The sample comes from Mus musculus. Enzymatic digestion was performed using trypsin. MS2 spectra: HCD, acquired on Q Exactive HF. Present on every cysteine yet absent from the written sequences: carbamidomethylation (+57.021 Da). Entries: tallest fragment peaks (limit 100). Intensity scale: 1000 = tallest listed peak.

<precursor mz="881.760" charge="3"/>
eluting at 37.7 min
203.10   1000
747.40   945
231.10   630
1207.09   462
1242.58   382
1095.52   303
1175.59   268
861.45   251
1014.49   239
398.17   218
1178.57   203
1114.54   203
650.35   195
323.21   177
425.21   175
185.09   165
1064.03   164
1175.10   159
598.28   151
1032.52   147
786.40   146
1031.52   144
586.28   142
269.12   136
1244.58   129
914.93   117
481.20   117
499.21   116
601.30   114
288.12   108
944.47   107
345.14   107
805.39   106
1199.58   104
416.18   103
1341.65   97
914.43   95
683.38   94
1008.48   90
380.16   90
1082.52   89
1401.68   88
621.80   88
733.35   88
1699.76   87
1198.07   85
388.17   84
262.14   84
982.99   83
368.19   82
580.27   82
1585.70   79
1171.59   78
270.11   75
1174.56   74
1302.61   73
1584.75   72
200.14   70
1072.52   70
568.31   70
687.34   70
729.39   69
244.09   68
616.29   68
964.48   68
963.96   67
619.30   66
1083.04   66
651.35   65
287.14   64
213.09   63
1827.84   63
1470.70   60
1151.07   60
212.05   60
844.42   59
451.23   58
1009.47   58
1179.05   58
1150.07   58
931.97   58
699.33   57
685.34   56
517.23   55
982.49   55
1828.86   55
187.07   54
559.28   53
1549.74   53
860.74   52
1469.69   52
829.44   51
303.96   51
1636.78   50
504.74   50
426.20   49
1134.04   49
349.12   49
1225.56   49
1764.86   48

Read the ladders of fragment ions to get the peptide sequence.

A neutral mass of 2642.258 Da follows from the precursor at m/z 881.760 with charge 3+.

From the C-terminus, the y series, with water plus one proton (19.018) as its origin:
y2 262.14: +243.12 = a gap that fits D + K, or R + S (order open)
y3 425.21: +163.07 = Y
y5 650.35: +225.14 = a gap that fits K + P (order open)
y6 747.40: +97.05 = P
y7 861.45: +114.05 = N
y8 1008.48: +147.03 = M(+15.99)
y9 1095.52: +87.04 = S
y10 1242.58: +147.06 = F
y11 1341.65: +99.07 = V
y12 1469.69: +128.04 = Q
y14 1699.76: +230.07 = perhaps D + D
y15 1827.84: +128.08 = K
MH+ - last y ion: 815.43 = a gap (residues unknown)

b series, read from the N-terminus, starting from a proton (1.007):
b2 231.10: +230.09 = a gap that fits E + T, or M + V (order open)
b3 288.12: +57.02 = G
b4 345.14: +57.02 = G
b5 416.18: +71.04 = A
b6 517.23: +101.05 = T
b7 616.29: +99.06 = V
b(n) 1174.56: +558.27 = a gap (residues unknown)
b(n) 1302.61: +128.05 = Q
b(n) 1401.68: +99.07 = V

b 616.29 plus y 1827.84 differs from the neutral mass plus two protons by 200.14 = a gap (residues unknown)

That gives [230.09]GGATV[200.14]K[230.07]QVFSM(+15.99)NP[225.14]Y[243.12]; these steps do not settle the rest.

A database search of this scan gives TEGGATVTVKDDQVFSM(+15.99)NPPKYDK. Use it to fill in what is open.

The gap of 230.09 is TE, calculated 230.090.
The gap of 200.14 is TV, calculated 200.116.
The gap of 230.07 is DD, calculated 230.054.
The gap of 225.14 is PK, calculated 225.148.
The gap of 243.12 is DK, calculated 243.122.
Whole peptide: calculated 2642.253 Da, measured 2642.258.

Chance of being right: 99%
Ion assignments:
int(EG) 187.07
a2 203.10
b2-H2O 213.09
b2 231.10
int(DQ) 244.09
y2 262.14
b3-H2O 270.11
int(GGAT) 287.14
b3 288.12
int(PPK) 323.21
b4 345.14
int(SM(+15.99)N) 349.12
b5-H2O 398.17
b5 416.18
y3 425.21
b6-H2O 499.21
y8++ 504.74
b6 517.23
b7-H2O 598.28
int(PPKYD) 601.30
b7 616.29
y10++ 621.80
y5 650.35
b8-H2O 699.33
y6-H2O 729.39
y6 747.40
y7-NH3 844.42
y7 861.45
y15++ 914.43
y15++ isotope 914.93
y16-CH4SO++ 931.97
y16++ 963.96
y17-CH4SO++ 982.49
y17-CH4SO++ isotope 982.99
y8 1008.48
y17++ 1014.49
y9-CH4SO 1031.52
y9-CH4SO isotope 1032.52
y18++ 1064.03
y9 1095.52
y19++ 1114.54
y20++ 1150.07
b12 1174.56
y21++ 1178.57
y22-H2O++ 1198.07
y22++ 1207.09
y10-NH3 1225.56
y10 1242.58
b13 1302.61
y11 1341.65
b14 1401.68
y12 1469.69
y12 isotope 1470.70
y13 1584.75
y14 1699.76
y15 1827.84